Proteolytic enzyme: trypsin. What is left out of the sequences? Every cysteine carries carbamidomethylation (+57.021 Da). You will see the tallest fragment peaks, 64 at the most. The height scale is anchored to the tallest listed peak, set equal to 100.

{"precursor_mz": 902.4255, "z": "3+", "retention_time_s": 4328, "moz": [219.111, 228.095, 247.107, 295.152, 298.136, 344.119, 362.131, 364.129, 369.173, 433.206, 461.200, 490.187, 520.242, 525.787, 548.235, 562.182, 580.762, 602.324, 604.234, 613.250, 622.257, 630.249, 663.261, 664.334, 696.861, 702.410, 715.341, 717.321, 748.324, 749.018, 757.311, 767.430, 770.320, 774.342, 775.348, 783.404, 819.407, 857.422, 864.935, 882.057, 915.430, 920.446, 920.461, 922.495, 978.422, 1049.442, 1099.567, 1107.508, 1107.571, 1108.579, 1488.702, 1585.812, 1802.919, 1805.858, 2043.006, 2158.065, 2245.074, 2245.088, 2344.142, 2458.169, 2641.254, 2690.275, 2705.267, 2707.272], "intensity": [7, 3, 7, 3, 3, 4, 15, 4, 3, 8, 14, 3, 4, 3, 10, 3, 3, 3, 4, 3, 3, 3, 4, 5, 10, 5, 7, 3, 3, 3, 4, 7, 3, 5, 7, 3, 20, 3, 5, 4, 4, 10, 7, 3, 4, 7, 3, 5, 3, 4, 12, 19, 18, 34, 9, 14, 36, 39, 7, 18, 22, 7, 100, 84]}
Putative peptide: M[Oxidation]VDVSDDSLYTAWVGSNFKLEGQK (high)
Monoisotopic mass: 2704.2690 Da | Share of listed intensity explained: 40% | Bond coverage: 11 of 23 | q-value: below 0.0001 | Observed mass: 2704.255 Da
Peaks accounted for:
ion	m/z
a2	219.111
b2	247.107
b3-CH4SO	298.136
b3-H2O	344.119
b3	362.131
a4	433.206
b4	461.200
a5	520.242
y9^2+	525.787
b5	548.235
b6	663.261
y12^2+	696.861
y6	702.410
b9	978.422
y10	1107.571
y10 M+1	1108.579
y18	2043.006
y19	2158.065
b20	2245.074
y21	2344.142
parent	2705.267